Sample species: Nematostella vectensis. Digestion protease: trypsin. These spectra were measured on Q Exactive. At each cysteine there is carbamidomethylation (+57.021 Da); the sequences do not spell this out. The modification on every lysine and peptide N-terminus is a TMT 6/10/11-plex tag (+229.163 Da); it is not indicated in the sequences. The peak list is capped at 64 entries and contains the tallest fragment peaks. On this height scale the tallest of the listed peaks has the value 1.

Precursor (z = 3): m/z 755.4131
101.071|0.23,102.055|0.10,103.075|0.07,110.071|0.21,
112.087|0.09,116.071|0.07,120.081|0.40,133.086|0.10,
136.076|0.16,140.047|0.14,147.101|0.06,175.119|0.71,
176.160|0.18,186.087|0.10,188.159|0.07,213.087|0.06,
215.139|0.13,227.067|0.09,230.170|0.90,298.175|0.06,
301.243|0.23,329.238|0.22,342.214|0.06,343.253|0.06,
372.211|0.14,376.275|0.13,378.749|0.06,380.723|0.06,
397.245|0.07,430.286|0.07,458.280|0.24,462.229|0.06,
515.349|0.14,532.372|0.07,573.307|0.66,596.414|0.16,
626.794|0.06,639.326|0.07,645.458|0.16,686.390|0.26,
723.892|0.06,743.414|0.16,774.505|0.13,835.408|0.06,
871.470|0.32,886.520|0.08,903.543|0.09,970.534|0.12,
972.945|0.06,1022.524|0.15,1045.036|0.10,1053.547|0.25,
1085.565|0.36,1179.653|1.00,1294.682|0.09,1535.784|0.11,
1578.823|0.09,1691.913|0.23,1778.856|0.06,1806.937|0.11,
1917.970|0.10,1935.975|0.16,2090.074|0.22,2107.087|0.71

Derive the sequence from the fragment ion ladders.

Neutral precursor mass: 2263.217 Da, from m/z 755.4131 at charge 3+.

From a start of water plus a proton (19.018), the y ions read from the C-terminal end:
y1 175.119: +156.101 = R
y2 532.372: +357.253 = K(+229.16)
y3 645.458: +113.086 = L/I
y4 774.505: +129.047 = E
y5 903.543: +129.038 = E
y7 1179.653: +276.110 = possibly E + F (order not shown)
y8 1294.682: +115.029 = D
y? 1578.823: +284.141 = possibly F + H, or Q + R (order not shown)
y? 1691.913: +113.090 = L/I
y? 1806.937: +115.024 = D
y? 1935.975: +129.038 = E
The last y ion falls 328.25 short of MH+, which corresponds to V with the terminal +229.16

b series (read from the N-terminus; start 1.007, a proton):
b1 329.238: +328.231 = V with the terminal +229.16
b2 458.280: +129.042 = E
b3 573.307: +115.027 = D
b4 686.390: +113.083 = L/I
b5 743.414: +57.024 = G
b6 871.470: +128.056 = Q
b7 970.534: +99.064 = V
b8 1085.565: +115.031 = D

These singly charged ions give only part of the sequence: VEDLGQVD{276.110}EELKR. L is written for L/I.

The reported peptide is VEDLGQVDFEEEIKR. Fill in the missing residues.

FE accounts for the 276.110 gap (calc. 276.111).
Total: 2263.210 Da calculated, 2263.217 Da from the precursor.

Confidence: 99%
Fragment matches:
y1: 175.119
y2: 532.372
y3: 645.458
y4: 774.505
y5: 903.543
y7: 1179.653
y8: 1294.682
y11: 1578.823
y12: 1691.913
y13: 1806.937
y14: 1935.975
b1: 329.238
b2: 458.280
b3: 573.307
b4: 686.390
b5: 743.414
b6: 871.470
b7: 970.534
b8: 1085.565
y2-NH3: 515.349
y4-H2O++: 378.749
y5-NH3: 886.520
y8-NH3++: 639.326
y14-H2O: 1917.970
a1: 301.243
a2: 430.286
GQ internal: 186.087
imm. Q: 101.071
imm. E: 102.055
imm. R-NH3: 112.087
imm. F: 120.081
whole tag: 230.170